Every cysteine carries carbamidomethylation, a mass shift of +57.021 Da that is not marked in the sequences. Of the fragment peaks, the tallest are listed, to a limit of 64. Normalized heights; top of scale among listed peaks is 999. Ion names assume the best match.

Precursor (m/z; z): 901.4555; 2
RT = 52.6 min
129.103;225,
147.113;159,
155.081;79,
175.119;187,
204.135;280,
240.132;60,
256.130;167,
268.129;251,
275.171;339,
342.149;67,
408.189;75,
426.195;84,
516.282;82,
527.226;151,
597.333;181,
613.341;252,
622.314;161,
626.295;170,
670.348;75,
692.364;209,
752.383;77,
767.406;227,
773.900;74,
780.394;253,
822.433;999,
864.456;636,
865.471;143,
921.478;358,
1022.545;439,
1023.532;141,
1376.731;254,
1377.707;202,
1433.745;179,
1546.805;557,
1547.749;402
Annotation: 147.11 -> y1, 204.14 -> y2, 275.17 -> y3, 516.28 -> y6, 613.34 -> y7, 670.35 -> y8, 767.41 -> y9, 864.46 -> y10, 921.48 -> y11, 1022.55 -> y12, 1376.73 -> y16, 1433.75 -> y17, 1546.81 -> y18, 773.90 -> y18 2+, 822.43 -> y19 2+, 256.13 -> b3, 426.20 -> b5, 780.39 -> b9, 129.10 -> y1-H2O, 408.19 -> b5-H2O, 155.08 -> internal GP, 268.13 -> internal GPP(ox)
Best match: TGPP(ox)GPSGITGPPGPP(ox)GAAGK (likely, 70%) or another sequence or form (unlikely, 30%)

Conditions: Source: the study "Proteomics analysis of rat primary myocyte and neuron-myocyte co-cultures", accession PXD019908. The biological material was derived from Rattus norvegicus. Sample conditions: material: neonatal cardiomyocyte and sympathetic neuron co-culture cells; treatment: co-culture with sympathetic stellate neurons. The peptides come from proteins digested with trypsin. Instrument used: Q Exactive.